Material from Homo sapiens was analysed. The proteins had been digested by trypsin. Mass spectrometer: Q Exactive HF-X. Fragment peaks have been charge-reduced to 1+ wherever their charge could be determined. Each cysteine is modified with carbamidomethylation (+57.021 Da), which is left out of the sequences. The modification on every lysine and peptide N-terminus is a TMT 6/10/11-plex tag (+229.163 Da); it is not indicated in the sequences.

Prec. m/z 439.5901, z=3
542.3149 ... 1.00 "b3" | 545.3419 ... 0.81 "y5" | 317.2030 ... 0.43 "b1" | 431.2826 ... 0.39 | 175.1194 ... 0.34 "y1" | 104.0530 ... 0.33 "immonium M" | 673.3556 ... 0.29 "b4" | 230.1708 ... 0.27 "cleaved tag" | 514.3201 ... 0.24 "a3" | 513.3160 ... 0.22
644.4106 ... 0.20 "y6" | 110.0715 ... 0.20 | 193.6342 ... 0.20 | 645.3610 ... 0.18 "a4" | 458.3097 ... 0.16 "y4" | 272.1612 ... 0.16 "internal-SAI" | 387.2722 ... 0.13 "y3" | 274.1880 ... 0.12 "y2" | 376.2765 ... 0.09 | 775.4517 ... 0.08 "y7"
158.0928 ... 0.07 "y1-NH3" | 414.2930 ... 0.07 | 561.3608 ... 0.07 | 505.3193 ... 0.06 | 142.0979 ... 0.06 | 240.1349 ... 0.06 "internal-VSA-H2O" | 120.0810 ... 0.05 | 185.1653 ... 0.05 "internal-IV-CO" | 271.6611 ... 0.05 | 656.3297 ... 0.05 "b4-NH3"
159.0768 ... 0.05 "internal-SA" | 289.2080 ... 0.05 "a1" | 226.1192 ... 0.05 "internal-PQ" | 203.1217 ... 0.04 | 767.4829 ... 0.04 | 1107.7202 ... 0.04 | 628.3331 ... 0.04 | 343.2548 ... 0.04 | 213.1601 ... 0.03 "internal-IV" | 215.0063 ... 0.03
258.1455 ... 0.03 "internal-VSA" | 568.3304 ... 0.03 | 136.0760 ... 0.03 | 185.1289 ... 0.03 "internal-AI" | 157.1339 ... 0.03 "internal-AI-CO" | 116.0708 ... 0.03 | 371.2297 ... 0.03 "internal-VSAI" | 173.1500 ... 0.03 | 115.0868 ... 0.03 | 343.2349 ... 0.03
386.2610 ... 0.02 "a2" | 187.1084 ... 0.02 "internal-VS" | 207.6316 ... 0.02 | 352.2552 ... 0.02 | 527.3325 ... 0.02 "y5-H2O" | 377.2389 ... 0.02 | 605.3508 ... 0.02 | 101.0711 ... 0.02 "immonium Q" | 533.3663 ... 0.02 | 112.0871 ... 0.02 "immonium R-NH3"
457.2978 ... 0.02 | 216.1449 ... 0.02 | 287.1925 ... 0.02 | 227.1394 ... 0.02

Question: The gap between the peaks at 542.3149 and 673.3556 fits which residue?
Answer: The distance between the peaks is 131.0407, which fits the residue mass of methionine (M), 131.0405.

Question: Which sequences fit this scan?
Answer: SPQMVSAIVR
ID confidence: 99%
Lower-ranked matches: none

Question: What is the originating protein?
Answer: Catenin beta-1 (CTNNB1, P35222), residues 191 to 200.

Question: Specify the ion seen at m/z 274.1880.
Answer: The signal at m/z 274.1880 is annotated y2: the last 2 residues (VR), charge 1+.

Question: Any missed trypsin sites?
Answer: No missed cleavages.

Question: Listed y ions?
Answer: y1, y2, y3, y4, y5, y6 and y7.